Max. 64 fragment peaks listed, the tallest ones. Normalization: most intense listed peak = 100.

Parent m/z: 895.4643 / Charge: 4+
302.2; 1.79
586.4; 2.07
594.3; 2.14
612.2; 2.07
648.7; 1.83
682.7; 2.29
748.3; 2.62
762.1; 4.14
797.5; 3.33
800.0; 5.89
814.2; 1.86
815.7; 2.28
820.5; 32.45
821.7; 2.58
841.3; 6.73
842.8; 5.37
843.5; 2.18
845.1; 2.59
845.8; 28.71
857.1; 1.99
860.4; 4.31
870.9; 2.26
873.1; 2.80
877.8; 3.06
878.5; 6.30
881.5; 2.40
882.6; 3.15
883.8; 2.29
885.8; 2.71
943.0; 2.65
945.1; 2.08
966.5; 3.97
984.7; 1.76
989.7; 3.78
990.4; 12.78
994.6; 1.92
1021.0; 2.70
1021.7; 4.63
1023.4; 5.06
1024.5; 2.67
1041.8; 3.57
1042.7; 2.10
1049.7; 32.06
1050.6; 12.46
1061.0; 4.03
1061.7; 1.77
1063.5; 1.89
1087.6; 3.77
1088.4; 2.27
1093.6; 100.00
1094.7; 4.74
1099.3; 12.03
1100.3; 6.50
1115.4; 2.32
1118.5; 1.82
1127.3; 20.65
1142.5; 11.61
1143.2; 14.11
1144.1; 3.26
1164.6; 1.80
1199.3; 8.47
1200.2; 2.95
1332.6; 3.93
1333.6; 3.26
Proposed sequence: SITPGGVAAQDGQLSVGDQILEVGDKPLTGVHYEK (90%)
PTMs: none
Chemical formula: C156H252N42O54
Calculated monoisotopic mass: 3577.8264 Da
Matched intensity: 44%
Measured neutral mass: 3577.828 Da
Residues whose order the peaks leave open: S1-I2, P4-V7, A8-Q13, D18-D25, K26-K35
Peak annotations: {"586.4": "y10 2+", "1021.0": "y18 2+", "1049.7": "y19 2+", "1099.3": "y20 2+", "1142.5": "y21 2+", "1199.3": "y22 2+", "1093.6": "y32 3+", "1127.3": "y33 3+", "302.2": "b3", "612.2": "b7", "594.3": "b7-H2O"}

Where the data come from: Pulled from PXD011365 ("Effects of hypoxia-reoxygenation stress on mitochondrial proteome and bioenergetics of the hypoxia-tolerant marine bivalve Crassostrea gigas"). The sample under study is from Magallana gigas. Proteins were proteolysed with trypsin. Fragmented using CID. Fragment m/z values are accurate only to about 0.5.